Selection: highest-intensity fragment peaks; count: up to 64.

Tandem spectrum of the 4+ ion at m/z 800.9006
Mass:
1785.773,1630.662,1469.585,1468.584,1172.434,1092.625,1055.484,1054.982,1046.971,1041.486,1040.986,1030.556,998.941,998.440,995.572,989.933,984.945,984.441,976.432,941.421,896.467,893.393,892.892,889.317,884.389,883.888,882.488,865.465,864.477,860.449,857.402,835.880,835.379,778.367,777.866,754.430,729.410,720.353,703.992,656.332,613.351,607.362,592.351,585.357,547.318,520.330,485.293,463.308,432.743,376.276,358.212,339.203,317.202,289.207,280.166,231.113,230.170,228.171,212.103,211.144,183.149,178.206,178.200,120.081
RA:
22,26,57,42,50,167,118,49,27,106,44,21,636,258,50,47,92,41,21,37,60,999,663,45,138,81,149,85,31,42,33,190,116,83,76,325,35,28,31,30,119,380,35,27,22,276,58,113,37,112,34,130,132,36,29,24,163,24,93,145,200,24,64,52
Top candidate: [TMT6plex]-SPAQPADREEEDDDPNLPIQFSGSK[TMT6plex], confident
Mods: a TMT 6/10/11-plex tag on the N-terminus and a TMT 6/10/11-plex tag on K25; Error: +1.8 ppm; Intensity explained: 78%; Protein: Ubiquinol-cytochrome c reductase complex assembly factor 4 (Uqcc4, Q6RUT7); Position in protein: 34-58; Taxon: Mus musculus; Neutral mass: 3199.573 Da; Order not shown by the fragments: P2-A3, P5-D7, R8-E11
Interpreted peaks:
imm F	120.081
int. LP-28	183.149
int. LP	211.144
int. PN	212.103
whole tag	230.170
a1	289.207
b1	317.202
int. PIQ	339.203
y1	376.276
y6-18(2+)	432.743
y2	463.308
b3	485.293
y3	520.330
a4	585.357
y4	607.362
b4	613.351
b11(2+)	720.353
y5	754.430
b12(2+)	777.866
b12(2+)+i	778.367
b13(2+)	835.379
b13(2+)+i	835.880
y6-18	864.477
y6-17	865.465
y6	882.488
b14-18(2+)	883.888
b14-18(2+)+i	884.389
b14(2+)	892.892
b14(2+)+i	893.393
b7	896.467
b15(2+)	941.421
b16-17(2+)	989.933
y7	995.572
b16(2+)	998.440
b17(2+)	1054.982
b17(2+)+i	1055.484
y8	1092.625

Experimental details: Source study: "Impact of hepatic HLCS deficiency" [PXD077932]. Sample: Mus musculus. Sample details: run type: fraction series; material: liver; genotype: Hlcs floxed; time: 24 h fasted; tmt mix: eGFP-injected control and iCre-injected Hlcs liver knockout; fraction: 17. The protease here was trypsin. Spectra were acquired by HCD fragmentation; the instrument was Orbitrap Fusion Lumos.